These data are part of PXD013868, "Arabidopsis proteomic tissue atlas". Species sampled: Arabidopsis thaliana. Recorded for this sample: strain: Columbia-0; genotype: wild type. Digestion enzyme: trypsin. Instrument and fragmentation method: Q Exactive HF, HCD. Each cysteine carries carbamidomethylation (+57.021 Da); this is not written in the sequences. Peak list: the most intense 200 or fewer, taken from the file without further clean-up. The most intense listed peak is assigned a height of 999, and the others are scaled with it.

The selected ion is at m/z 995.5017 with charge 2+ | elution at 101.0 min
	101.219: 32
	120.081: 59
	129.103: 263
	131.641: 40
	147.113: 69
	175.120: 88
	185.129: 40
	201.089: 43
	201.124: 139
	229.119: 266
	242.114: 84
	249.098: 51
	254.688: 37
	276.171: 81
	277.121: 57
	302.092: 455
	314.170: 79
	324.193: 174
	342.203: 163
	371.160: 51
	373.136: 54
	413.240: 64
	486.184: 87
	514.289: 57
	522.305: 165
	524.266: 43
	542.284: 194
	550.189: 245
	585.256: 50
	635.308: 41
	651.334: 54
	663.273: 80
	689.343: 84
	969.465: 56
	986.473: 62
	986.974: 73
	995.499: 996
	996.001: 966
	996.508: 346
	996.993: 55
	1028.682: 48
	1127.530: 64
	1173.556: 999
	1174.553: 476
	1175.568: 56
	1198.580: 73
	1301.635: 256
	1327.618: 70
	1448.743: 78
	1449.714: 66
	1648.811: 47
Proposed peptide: EVLAEFKPYFEDSFIR (confident)
Calculated monoisotopic mass: 1988.9884 Da
Explained intensity: 70%
Bonds covered: 8 of 15
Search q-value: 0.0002
Residues whose order the peaks leave open: E1-V2, P8-D12, S13-I15
Peak annotations: 175.120 y1+, 522.305 y4+, 1173.556 y9+, 651.334 y10++, 1448.743 y11+, 1648.811 y13+, 229.119 b2+, 342.203 b3+, 413.240 b4+, 542.284 b5+, 689.343 b6+, 324.193 b3-H2O+, 524.266 b5-H2O+, 201.124 a2+, 514.289 a5+, 995.499 prec++, 185.129 internal-LA, 201.089 internal-AE, 276.171 internal-FK, 277.121 internal-EF, 314.170 internal-LAE, 120.081 Imm-F, 996.001 prec++ isotope, 996.508 prec++ 2nd isotope, 1174.553 y9+ isotope